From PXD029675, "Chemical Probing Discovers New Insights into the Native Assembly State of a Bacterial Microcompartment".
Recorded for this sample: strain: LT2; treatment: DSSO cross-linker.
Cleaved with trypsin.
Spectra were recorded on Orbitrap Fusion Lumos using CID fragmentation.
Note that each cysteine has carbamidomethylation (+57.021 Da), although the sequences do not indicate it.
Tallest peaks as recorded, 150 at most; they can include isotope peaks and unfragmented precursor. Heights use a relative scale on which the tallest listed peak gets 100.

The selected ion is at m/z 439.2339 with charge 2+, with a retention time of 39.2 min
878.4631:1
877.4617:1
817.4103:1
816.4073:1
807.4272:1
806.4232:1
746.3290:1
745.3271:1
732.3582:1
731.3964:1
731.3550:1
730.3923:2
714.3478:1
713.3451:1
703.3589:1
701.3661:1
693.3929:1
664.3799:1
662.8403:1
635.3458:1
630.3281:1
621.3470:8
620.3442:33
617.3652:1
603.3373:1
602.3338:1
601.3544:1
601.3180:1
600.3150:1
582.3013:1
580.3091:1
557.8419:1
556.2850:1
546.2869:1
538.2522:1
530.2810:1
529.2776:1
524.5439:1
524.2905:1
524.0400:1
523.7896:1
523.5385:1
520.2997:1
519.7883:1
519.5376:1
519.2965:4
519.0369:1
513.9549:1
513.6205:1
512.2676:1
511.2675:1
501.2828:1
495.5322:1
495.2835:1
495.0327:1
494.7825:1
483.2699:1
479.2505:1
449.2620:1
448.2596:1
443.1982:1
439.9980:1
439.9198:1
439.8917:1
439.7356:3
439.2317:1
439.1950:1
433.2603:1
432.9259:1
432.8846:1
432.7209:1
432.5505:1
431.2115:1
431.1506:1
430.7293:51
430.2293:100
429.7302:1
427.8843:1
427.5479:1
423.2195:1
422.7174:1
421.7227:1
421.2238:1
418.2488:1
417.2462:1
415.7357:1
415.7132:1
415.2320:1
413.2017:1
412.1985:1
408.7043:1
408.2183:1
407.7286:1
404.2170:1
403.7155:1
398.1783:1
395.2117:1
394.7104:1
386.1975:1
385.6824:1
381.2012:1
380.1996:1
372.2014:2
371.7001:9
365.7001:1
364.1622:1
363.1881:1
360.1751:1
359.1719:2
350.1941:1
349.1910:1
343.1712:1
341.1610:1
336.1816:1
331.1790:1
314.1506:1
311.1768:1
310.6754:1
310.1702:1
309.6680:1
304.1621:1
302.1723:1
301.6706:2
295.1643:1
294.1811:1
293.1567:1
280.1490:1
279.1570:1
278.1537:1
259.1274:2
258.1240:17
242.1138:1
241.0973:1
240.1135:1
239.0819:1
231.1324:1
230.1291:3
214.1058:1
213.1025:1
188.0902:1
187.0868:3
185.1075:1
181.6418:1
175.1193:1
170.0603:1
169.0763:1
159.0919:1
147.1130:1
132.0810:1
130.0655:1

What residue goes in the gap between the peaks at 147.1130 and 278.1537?
A gap of 131.0407 fits methionine (M), residue mass 131.0405.

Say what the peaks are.
147.1130: y1, 159.0919: W immonium, 230.1291: a2, 231.1324: a2 M+1, 240.1135: b2-H2O, 258.1240: b2, 259.1274: b2 M+1, 278.1537: y2, 279.1570: y2 M+1, 301.6706: y6-H2O^2+, 302.1723: y6-H2O^2+ M+1, 331.1790: a3, 341.1610: b3-H2O, 349.1910: y3, 350.1941: y3 M+1, 359.1719: b3, 360.1751: b3 M+1, 394.7104: y7-H2O^2+, 395.2117: y7-H2O^2+ M+1, 403.7155: y7^2+, 404.2170: y7^2+ M+1, 412.1985: b4-H2O, 413.2017: b4-H2O M+1, 430.2293: precursor-H2O^2+, 430.7293: precursor-H2O^2+ M+1, 439.2317: precursor^2+, 448.2596: y4, 449.2620: y4 M+1, 501.2828: a5, 511.2675: b5-H2O, 512.2676: b5-H2O M+1, 519.2965: y5, 520.2997: y5 M+1, 529.2776: b5, 530.2810: b5 M+1, 582.3013: b6-H2O, 600.3150: b6, 601.3180: b6 M+1, 602.3338: y6-H2O, 603.3373: y6-H2O M+1, 620.3442: y6, 621.3470: y6 M+1, 703.3589: a7, 713.3451: b7-H2O, 714.3478: b7-H2O M+1, 731.3550: b7, 732.3582: b7 M+1, 806.4232: y7, 807.4272: y7 M+1, 877.4617: precursor, 878.4631: precursor M+1

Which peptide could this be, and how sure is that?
{"AWTAVAMK": "99%"}

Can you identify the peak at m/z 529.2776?
Ion: b5. m/z: 529.2776. Corresponds to the first 5 residues (AWTAV), charge 1+.

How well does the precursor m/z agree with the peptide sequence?
Calculated m/z: 439.2337; error: +0.6 ppm.

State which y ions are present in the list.
y1, y2, y3, y4, y5, y6 and y7.

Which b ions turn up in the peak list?
b2, b3, b5, b6 and b7.